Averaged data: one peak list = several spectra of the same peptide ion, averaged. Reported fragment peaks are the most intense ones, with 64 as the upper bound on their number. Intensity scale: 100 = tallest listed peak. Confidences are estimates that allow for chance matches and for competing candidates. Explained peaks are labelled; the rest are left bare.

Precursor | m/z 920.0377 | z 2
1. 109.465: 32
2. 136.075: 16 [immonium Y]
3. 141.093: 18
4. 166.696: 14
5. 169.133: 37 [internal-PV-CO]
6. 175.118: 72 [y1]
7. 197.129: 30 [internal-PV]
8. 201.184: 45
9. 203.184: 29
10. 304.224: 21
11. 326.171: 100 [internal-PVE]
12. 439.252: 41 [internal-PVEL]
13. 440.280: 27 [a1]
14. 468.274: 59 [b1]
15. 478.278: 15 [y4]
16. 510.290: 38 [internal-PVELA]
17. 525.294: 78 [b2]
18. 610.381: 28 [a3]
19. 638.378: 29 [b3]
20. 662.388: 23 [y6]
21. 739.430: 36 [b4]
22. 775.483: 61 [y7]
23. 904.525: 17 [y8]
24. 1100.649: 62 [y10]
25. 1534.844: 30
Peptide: [iTRAQ8plex]-YGLTPVELALGFVR
Posterior probability: 99%
Alternatives: none close
Formula: C80[13C]7H139N20[15N]O22 | Calculated monoisotopic mass: 1838.0609 Da | Intensity explained: 80% | Bonds covered: 9 of 13

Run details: The sample was prepared from Arabidopsis thaliana. Method used for fragmentation: HCD.